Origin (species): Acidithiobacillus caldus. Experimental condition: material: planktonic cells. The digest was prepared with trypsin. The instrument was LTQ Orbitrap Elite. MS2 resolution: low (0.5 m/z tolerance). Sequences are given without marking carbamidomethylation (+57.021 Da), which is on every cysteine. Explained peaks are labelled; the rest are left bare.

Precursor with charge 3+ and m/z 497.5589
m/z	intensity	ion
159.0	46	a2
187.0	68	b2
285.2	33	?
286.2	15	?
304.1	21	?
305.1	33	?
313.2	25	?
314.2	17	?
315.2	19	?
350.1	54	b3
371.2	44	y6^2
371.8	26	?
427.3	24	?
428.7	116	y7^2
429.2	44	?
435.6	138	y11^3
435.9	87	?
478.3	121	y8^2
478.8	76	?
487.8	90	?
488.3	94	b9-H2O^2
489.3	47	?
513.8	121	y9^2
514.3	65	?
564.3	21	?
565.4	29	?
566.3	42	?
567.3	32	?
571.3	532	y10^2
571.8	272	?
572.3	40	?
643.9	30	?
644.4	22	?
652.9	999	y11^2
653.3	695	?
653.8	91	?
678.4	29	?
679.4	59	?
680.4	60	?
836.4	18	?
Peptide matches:
1) DAYDAVDSREGHR (0.99)
PTMs: none
Error: +0.2 ppm
Intensity explained: 53%
Backbone bonds with an ion: 6 of 12
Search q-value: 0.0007
Measured neutral mass: 1489.655 Da
Stretches of unproven order: D1-A2, S8-R13